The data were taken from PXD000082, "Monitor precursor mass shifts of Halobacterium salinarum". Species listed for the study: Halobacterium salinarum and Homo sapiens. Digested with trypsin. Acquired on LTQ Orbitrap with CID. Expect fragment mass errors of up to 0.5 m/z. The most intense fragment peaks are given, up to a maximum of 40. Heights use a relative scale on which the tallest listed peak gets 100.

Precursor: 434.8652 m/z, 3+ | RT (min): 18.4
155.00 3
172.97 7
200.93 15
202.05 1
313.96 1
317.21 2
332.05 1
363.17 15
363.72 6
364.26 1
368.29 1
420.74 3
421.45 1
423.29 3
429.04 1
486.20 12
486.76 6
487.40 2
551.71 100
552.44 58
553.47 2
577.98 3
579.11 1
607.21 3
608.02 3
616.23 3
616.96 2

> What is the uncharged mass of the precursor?
Using (m/z − 1.00728) × 3, the mass is 1301.574 Da.

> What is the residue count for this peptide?
12 residues.

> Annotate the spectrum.
317.21 -> y3 | 363.17 -> y7(2+) | 420.74 -> y8(2+) | 486.20 -> y9(2+) | 551.71 -> y10(2+) | 616.23 -> y11(2+) | 200.93 -> b2 | 577.98 -> b5 | 607.21 -> y11-H2O(2+) | 172.97 -> a2 | 579.11 -> b5 M+1

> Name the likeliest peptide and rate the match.
AEMMDVHGDLGK - very high